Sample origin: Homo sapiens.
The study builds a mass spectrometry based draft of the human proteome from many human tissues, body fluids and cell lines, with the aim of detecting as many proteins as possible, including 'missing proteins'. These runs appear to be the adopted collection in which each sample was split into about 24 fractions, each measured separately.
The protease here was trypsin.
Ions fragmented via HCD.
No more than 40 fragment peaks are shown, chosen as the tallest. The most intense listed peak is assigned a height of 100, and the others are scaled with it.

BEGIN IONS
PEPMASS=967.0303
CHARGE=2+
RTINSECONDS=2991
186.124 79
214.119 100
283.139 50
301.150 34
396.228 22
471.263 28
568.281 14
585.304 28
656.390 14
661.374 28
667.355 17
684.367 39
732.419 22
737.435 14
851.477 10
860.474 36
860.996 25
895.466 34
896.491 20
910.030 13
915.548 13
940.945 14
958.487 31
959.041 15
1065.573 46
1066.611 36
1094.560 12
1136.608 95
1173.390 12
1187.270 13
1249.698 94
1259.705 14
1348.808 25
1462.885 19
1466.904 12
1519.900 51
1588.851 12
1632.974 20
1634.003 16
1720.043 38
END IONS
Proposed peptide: NVSLGNVLAVAYATQREK
Confidence: 0.99
Not ruled out: none in contention
Precursor error: +1.6 ppm
Explained intensity: 61%
Bond coverage: 9 of 17
Protein's organism: Homo sapiens
Observed mass: 1932.046 Da
Order taken from the database: N1-V2, L4-G5, V10-A11, Y12-A13, T14-K18
Matched peaks: 661.374 [y5], 895.466 [y7], 1065.573 [y9], 1136.608 [y10], 1249.698 [y11], 860.474 [y16++], 214.119 [b2], 301.150 [b3], 471.263 [b5], 585.304 [b6], 684.367 [b7], 283.139 [b3-H2O], 396.228 [b4-H2O], 568.281 [b6-NH3], 851.477 [b9-NH3], 186.124 [a2]